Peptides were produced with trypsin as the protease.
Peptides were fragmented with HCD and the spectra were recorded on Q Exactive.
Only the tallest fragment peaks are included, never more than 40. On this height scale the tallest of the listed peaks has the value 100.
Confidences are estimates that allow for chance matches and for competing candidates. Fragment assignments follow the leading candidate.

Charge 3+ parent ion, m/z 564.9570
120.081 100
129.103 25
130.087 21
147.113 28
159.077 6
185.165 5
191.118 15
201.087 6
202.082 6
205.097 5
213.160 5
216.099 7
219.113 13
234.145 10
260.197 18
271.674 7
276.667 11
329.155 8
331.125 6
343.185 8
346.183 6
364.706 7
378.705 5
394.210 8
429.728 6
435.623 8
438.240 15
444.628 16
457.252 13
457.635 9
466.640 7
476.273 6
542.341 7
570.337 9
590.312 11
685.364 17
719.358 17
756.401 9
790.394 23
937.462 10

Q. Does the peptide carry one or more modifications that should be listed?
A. Nope.

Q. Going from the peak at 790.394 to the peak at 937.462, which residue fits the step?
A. The match is phenylalanine (F): gap 147.068, residue mass 147.068.

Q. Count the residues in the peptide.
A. Length: 15 residues.

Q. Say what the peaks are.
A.
y1 147.113
y2 260.197
y4 476.273
y5 590.312
y6 719.358
y7 790.394
y8 937.462
b3 329.155
b4 457.252
b5 570.337
b6 685.364
b6++ 343.185
b7 756.401
b7++ 378.705
y1-H2O 129.103
y1-NH3 130.087
b5-H2O++ 276.667
a5 542.341
internal AF-CO 191.118
internal AE 201.087
internal NS 202.082
internal AF 219.113
internal ENS 331.125
immonium F 120.081

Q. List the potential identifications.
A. GRDKIDAFAENSEIK (prob. 0.99)

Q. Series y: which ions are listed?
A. y1, y2, y4, y5, y6, y7 and y8.

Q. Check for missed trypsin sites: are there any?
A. 2; cleavage was missed after R2 and K4.

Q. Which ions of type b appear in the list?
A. b3, b4, b5, b6 and b7.

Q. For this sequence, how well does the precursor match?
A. Theoretical m/z = 564.9566, thus error = +0.8 ppm.